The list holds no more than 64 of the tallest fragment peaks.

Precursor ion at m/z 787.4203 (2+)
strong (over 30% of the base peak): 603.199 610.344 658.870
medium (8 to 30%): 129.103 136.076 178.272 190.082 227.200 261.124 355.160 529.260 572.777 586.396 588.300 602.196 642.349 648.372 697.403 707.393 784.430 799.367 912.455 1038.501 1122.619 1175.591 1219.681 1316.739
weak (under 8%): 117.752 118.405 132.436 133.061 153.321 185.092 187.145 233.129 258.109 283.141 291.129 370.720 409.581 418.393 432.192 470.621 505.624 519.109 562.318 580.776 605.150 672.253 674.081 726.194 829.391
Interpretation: EQPPPLQSPPQSLR
Est. probability: 90%
Could also be: none found
PTMs: none
Molecular formula: C69H112N20O22
Theoretical neutral mass: 1572.8260 Da
Mass error: +0.0 ppm
Intensity explained: 32%
Cleavages seen: 5 of 13
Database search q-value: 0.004
From protein: Mitotic deacetylase associated SANT domain protein (Mideas, E9Q2I4)
Residues: 27-40
Measured neutral mass: 1572.826 Da
What each peak is:
b(2) 258.109
b(3) 355.160
y(11)++ 610.344
y(12)++ 658.870
y(6) 697.403
y(7) 784.430
y(10) 1122.619
y(11) 1219.681
y(12) 1316.739

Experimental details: organism=Mus musculus. Sample conditions: strain: CM+ leukemia cells (Cbfb+/56M, Mx1-Cre+), mixed C57BL/6;129S background; material: leukemia cells, nuclear lysate; health: acute myeloid leukemia; treatment: vehicle (DMSO); time: 24 h; extract: anti-RUNX1 immunoprecipitation. Peptides were produced with trypsin as the protease. The peptide ions were fragmented by HCD; the mass spectrometer was Orbitrap Fusion Lumos.